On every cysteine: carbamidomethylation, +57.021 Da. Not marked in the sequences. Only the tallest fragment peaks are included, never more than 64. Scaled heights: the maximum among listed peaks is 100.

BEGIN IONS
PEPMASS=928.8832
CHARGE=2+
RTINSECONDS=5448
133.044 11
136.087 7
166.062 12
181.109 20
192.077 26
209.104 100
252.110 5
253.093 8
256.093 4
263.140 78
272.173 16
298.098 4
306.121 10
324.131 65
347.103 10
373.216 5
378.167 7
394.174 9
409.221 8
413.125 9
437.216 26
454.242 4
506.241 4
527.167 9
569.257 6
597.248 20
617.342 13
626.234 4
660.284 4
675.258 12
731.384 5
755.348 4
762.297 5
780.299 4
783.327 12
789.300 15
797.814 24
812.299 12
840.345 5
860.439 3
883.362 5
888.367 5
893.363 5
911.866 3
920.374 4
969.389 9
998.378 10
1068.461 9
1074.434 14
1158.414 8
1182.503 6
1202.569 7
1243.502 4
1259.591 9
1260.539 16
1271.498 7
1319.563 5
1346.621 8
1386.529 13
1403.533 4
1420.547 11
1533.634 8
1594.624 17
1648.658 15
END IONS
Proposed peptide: AHDLCWGEVNHCDPF
Probability: 0.99
Calculated monoisotopic mass: 1855.7406 Da; Mass error: +6.0 ppm; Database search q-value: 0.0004; Source protein: Phospholipase A2-like central domain-containing protein (NEMVEDRAFT_v1g148607, A7T773); Organism: Nematostella vectensis; Precursor neutral mass: 1855.752 Da; Cleavage: one end was not made by the enzyme; Residues the ladder does not order: P14-F15
Matched peaks: {"209.104": "b2", "263.140": "y2", "324.131": "b3", "437.216": "b4", "797.814": "b13(2+)", "181.109": "a2", "597.248": "b5", "1594.624": "b13", "1648.658": "y13", "789.300": "y6", "1074.434": "y9", "783.327": "b6", "675.258": "y5", "1420.547": "y11", "133.044": "imm C(cam)", "306.121": "b3-H2O", "969.389": "b8", "413.125": "internal HCD", "527.167": "internal NHCD", "1068.461": "b9", "253.093": "internal HD", "409.221": "a4", "1533.634": "y12", "378.167": "y3", "1182.503": "b10", "252.110": "internal NH", "1319.563": "b11", "888.367": "y7", "893.363": "y14(2+)", "840.345": "b7", "298.098": "internal HC", "660.284": "b11(2+)", "920.374": "prec-NH3(2+)"}

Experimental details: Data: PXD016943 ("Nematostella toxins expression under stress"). Biological source: Nematostella vectensis. Recorded for this sample: material: whole polyps (3 females pooled); strain: North Carolina population; treatment: control (20 °C, normal conditions). Digestion was done with trypsin. Spectra from Q Exactive, fragmentation method HCD.